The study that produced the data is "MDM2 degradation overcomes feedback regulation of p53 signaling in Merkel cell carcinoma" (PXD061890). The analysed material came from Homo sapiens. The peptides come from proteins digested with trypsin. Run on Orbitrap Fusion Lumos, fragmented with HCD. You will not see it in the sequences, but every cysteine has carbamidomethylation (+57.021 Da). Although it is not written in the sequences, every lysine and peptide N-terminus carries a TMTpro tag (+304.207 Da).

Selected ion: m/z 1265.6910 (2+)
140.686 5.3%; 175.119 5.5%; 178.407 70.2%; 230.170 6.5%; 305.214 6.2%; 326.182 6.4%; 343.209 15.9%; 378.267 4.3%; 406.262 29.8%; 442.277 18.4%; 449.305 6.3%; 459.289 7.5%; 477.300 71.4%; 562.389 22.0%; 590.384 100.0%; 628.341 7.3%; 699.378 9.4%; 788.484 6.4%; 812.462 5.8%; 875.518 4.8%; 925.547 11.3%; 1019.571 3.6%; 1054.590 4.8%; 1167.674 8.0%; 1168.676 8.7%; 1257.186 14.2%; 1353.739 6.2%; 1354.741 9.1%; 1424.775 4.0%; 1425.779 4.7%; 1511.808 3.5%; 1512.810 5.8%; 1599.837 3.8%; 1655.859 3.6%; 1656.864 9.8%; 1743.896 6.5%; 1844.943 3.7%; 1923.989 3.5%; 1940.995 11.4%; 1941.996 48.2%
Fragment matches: 175.119 is y1 +R; 343.209 is y3 +PA; 442.277 is y4 +V; 628.341 is y6 +GE; 699.378 is y7 +A; 812.462 is y8 +L; 925.547 is y9 +L; 1054.590 is y10 +E; 1167.674 is y11 +L; 1353.739 is y13 +GE; 1424.775 is y14 +A; 1511.808 is y15 +S; 1655.859 is y17 +GS; 1940.995 is y20 +PTS; 406.262 is b1 +T; 477.300 is b2 +A; 590.384 is b3 +L; 788.484 is b5 +PT; 875.518 is b6 +S; 1019.571 is b8 +GS; 326.182 is y3-NH3; 459.289 is b2-H2O; 378.267 is a1; 449.305 is a2; 562.389 is a3; 1257.186 is precursor-NH3++; 305.214 is intact tag; 1168.676 is y11 M+1; 1354.741 is y13 M+1; 1425.779 is y14 M+1; 1512.810 is y15 M+1
Rank 1: TALPTSGSSAGELELLAGEVPAR
How sure: 0.99
Calculated mass: 2529.3611 Da | Matched intensity: 73% | Bond coverage: 17 of 22 | Protein: Epsin-1 (EPN1, Q9Y6I3) | Protein positions: 412-434 | Protein's organism: Homo sapiens | Observed mass: 2529.367 Da